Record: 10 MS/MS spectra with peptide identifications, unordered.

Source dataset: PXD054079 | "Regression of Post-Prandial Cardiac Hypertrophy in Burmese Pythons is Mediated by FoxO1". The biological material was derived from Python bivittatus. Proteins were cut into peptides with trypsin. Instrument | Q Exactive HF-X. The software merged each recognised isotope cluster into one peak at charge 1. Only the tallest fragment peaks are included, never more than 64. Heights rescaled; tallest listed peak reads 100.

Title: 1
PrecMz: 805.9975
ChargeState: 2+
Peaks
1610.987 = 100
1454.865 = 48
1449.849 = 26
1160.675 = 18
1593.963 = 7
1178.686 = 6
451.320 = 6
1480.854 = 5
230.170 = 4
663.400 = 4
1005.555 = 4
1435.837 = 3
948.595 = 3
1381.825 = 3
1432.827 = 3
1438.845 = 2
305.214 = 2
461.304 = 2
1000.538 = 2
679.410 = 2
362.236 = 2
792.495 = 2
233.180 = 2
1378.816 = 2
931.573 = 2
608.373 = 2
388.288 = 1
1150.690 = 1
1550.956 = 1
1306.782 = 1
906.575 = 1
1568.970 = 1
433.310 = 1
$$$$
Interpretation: [+304.2071]-GVFAIRPDK[+304.2071] (prob. 99%)
Matched peaks: 451.320: y1, 663.400: y3, 1150.690: y7, 362.236: b1, 461.304: b2, 608.373: b3, 679.410: b4, 792.495: b5, 948.595: b6, 1160.675: b8, 931.573: b6-NH3, 433.310: a2, 1610.987: precursor, 305.214: cleaved tag

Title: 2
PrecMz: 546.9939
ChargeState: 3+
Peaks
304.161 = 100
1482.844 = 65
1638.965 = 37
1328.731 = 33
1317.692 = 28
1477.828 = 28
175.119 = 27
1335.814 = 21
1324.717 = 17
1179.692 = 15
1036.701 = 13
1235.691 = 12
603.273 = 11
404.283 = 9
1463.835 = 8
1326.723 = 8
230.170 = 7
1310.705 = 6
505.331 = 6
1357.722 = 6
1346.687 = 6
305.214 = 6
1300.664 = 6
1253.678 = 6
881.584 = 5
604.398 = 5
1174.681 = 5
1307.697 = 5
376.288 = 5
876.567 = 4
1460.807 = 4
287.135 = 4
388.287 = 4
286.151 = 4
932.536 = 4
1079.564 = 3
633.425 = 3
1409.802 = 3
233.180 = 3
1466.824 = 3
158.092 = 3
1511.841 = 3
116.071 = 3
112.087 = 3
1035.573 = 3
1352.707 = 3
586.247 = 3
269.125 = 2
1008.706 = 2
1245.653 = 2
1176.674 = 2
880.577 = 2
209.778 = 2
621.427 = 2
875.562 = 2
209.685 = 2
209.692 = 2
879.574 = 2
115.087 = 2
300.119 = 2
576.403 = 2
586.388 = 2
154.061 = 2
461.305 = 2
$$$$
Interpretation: [+304.2071]-VTVK[+304.2071]PSDER (prob. 99%)
Matched peaks: 175.119: y1, 304.161: y2, 603.273: y5, 1035.573: y6, 1235.691: y8, 404.283: b1, 505.331: b2, 604.398: b3, 1036.701: b4, 1335.814: b7, 158.092: y1-NH3, 286.151: y2-H2O, 287.135: y2-NH3, 586.247: y5-NH3, 586.388: b3-H2O, 376.288: a1, 576.403: a3, 1008.706: a4, 1638.965: precursor, 300.119: internal PSD, 633.425: internal TVK[+304.2071], 112.087: immonium R-NH3, 305.214: cleaved tag

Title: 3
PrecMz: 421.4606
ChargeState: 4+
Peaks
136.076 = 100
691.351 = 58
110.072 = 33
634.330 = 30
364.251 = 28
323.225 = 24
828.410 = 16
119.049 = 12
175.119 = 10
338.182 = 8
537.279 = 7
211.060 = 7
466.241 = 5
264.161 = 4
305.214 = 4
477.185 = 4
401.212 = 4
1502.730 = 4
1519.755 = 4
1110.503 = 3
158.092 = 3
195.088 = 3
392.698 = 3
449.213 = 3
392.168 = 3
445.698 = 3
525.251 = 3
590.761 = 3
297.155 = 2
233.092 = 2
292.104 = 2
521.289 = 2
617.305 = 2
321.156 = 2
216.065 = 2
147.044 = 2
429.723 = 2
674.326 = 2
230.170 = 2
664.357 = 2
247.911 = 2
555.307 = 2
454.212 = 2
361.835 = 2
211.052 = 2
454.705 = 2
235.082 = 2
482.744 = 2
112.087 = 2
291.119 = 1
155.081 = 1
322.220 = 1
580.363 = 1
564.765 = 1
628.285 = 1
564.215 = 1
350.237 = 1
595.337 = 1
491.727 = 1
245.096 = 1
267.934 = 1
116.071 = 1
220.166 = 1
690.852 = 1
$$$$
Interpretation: [+304.2071]-YSEGNHGPAQYR (prob. 99%)
Matched peaks: 175.119: y1, 338.182: y2, 466.241: y3, 537.279: y4, 634.330: y5, 691.351: y6, 828.410: y7, 564.765: y10++, 555.307: b2, 525.251: b7++, 158.092: y1-NH3, 321.156: y2-NH3, 449.213: y3-NH3, 617.305: y5-NH3, 674.326: y6-NH3, 491.727: y9-NH3++, 1110.503: y10-H2O, 155.081: internal GP, 195.088: internal HG, 297.155: internal PAQ, 110.072: immonium H, 112.087: immonium R-NH3, 136.076: immonium Y, 305.214: cleaved tag

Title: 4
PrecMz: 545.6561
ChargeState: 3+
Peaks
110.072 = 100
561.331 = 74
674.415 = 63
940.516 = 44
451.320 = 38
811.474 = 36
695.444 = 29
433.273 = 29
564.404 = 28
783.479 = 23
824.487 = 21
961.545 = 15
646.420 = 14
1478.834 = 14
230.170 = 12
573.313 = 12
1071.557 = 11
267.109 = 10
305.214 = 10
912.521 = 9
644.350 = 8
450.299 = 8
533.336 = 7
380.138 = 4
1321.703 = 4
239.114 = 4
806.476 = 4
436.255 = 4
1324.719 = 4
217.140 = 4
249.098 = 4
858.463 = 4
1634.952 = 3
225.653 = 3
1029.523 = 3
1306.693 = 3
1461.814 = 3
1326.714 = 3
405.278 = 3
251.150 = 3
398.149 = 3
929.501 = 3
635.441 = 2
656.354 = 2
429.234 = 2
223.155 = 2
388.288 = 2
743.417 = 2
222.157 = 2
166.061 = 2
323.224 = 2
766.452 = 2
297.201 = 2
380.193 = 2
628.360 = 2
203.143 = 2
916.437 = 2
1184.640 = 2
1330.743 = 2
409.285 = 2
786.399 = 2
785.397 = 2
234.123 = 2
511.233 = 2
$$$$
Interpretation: [+304.2071]-QQLHEMLK[+304.2071] (prob. 99%)
Matched peaks: 451.320: y1, 564.404: y2, 695.444: y3, 824.487: y4, 961.545: y5, 433.273: b1, 561.331: b2, 674.415: b3, 811.474: b4, 940.516: b5, 1071.557: b6, 1184.640: b7, 806.476: y4-H2O, 405.278: a1, 533.336: a2, 646.420: a3, 783.479: a4, 912.521: a5, 1634.952: precursor, 223.155: internal LH-CO, 239.114: internal HE-CO, 249.098: internal HE-H2O, 251.150: internal LH, 267.109: internal HE, 380.138: internal HEM-H2O, 380.193: internal LHE, 398.149: internal HEM, 511.233: internal LHEM, 110.072: immonium H, 305.214: cleaved tag

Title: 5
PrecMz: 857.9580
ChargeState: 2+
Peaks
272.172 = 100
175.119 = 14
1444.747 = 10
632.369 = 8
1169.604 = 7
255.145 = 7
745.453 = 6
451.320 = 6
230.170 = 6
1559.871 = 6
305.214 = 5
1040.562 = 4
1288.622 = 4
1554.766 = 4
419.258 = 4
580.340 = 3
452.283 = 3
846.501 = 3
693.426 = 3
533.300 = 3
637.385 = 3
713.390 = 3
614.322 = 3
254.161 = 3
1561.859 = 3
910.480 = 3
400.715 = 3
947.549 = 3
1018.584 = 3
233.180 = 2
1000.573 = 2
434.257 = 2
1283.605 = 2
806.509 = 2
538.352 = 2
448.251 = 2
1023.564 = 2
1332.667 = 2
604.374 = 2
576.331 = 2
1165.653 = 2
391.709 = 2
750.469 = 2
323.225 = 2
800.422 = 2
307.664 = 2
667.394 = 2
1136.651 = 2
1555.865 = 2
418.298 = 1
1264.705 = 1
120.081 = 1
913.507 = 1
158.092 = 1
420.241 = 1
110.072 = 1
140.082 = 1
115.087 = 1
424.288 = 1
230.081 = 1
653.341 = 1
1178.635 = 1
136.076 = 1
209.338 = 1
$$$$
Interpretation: [+304.2071]-NGGVITTAFYDPR (prob. 99%)
Matched peaks: 175.119: y1, 272.172: y2, 419.258: b1, 533.300: b3, 632.369: b4, 745.453: b5, 846.501: b6, 947.549: b7, 1018.584: b8, 1165.653: b9, 158.092: y1-NH3, 254.161: y2-H2O, 255.145: y2-NH3, 1000.573: b8-H2O, 604.374: a4, 120.081: immonium F, 136.076: immonium Y, 305.214: cleaved tag

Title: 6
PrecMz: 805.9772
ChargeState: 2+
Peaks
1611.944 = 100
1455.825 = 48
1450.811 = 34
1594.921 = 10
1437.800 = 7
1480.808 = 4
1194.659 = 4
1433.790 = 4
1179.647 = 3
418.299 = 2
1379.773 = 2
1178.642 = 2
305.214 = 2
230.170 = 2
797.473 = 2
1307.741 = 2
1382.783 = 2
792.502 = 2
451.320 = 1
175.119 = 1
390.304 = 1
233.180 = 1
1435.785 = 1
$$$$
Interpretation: [+304.2071]-LGTNEANRK[+304.2071] (prob. 90%)
Matched peaks: 451.320: y1, 792.502: y4, 418.299: b1, 390.304: a1, 797.473: precursor-NH3++, 305.214: cleaved tag

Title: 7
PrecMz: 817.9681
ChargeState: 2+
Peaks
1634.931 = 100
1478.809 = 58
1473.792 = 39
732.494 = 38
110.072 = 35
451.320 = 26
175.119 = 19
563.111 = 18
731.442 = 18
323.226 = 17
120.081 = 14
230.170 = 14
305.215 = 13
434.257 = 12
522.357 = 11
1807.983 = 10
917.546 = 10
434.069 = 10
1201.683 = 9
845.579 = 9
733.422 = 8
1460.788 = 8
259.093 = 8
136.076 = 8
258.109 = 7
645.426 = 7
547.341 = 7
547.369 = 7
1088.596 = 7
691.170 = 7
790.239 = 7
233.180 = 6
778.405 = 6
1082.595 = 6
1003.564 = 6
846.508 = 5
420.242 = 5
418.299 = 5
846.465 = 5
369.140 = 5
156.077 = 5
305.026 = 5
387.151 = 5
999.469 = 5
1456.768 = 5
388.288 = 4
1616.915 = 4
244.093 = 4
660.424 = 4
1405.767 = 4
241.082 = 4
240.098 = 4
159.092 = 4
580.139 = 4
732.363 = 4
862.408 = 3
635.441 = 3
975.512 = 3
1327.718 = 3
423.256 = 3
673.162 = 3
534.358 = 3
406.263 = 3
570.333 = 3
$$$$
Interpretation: [+304.2071]-EILEDVVTSAVR (prob. 90%)
Matched peaks: 175.119: y1, 731.442: y7, 846.465: y8, 975.512: y9, 1088.596: y10, 1201.683: y11, 434.257: b1, 547.341: b2, 660.424: b3, 1003.564: b6, 406.263: a1, 1634.931: precursor, 305.215: cleaved tag

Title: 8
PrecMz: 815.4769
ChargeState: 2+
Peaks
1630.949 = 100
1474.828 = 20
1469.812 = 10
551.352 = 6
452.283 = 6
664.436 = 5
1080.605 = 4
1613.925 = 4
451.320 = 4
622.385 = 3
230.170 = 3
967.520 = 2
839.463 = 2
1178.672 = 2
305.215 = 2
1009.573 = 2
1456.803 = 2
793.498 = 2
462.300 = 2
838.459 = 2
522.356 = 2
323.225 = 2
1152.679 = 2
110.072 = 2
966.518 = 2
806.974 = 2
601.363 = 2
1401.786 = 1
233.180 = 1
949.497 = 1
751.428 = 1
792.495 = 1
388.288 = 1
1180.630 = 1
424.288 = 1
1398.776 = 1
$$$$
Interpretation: [+304.2071]-FVIQSEGNK[+304.2071] (prob. 99%)
Matched peaks: 451.320: y1, 622.385: y3, 751.428: y4, 838.459: y5, 966.518: y6, 1178.672: y8, 452.283: b1, 551.352: b2, 664.436: b3, 792.495: b4, 949.497: y6-NH3, 424.288: a1, 305.215: cleaved tag

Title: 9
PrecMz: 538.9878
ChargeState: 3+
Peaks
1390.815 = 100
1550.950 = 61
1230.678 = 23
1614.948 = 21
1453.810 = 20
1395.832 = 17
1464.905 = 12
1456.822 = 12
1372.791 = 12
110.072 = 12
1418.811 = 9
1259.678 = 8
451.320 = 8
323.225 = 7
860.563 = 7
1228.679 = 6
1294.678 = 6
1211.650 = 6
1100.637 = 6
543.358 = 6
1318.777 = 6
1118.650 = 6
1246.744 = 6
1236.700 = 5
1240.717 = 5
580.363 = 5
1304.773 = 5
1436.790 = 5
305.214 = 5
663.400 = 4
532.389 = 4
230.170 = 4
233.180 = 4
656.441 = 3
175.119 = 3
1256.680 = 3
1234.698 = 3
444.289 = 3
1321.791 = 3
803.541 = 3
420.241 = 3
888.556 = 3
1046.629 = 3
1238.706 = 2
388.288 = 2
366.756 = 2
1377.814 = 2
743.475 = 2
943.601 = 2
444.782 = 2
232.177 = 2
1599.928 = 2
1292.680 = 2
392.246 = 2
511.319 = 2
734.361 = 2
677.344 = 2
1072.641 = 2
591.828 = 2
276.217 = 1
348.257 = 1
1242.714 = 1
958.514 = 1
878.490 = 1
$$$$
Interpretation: [+304.2071]-RVLSQM[+15.9949]EK[+304.2071] (prob. 90%)
Matched peaks: 451.320: y1, 580.363: y2, 888.556: b5, 444.782: b5++, 663.400: y3-CH4SO, 878.490: y5-CH4SO, 543.358: b2-NH3, 656.441: b3-NH3, 743.475: b4-NH3, 1100.637: b7-CH4SO, 532.389: a2, 860.563: a5, 1614.948: precursor, 305.214: cleaved tag

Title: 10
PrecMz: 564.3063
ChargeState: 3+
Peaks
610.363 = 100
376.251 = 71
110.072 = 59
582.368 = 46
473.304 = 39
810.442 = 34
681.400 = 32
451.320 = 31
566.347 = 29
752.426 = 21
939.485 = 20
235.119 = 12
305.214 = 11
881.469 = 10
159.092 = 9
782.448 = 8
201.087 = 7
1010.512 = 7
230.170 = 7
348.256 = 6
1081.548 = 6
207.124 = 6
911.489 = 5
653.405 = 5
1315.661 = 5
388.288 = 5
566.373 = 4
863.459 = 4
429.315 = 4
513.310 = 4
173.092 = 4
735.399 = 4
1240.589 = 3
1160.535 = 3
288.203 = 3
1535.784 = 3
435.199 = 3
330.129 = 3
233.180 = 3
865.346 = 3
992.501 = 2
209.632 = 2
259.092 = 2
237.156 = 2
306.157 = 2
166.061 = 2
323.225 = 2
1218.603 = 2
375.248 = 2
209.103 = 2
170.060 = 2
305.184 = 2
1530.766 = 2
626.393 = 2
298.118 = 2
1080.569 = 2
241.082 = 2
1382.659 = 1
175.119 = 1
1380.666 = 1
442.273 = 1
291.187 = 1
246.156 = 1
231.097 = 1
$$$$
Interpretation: [+304.2071]-APHAEEWDK[+304.2071] (prob. 99%)
Matched peaks: 451.320: y1, 566.347: y2, 752.426: y3, 881.469: y4, 1010.512: y5, 1081.548: y6, 1218.603: y7, 1315.661: y8, 376.251: b1, 473.304: b2, 610.363: b3, 681.400: b4, 810.442: b5, 939.485: b6, 1240.589: b8, 735.399: y3-NH3, 863.459: y4-H2O, 992.501: y5-H2O, 348.256: a1, 582.368: a3, 653.405: a4, 782.448: a5, 911.489: a6, 173.092: internal AE-CO, 201.087: internal AE, 207.124: internal PH-CO, 209.103: internal HA, 231.097: internal EE-CO, 235.119: internal PH, 241.082: internal EE-H2O, 259.092: internal EE, 306.157: internal PHA, 330.129: internal AEE, 435.199: internal PHAE, 110.072: immonium H, 159.092: immonium W, 305.214: cleaved tag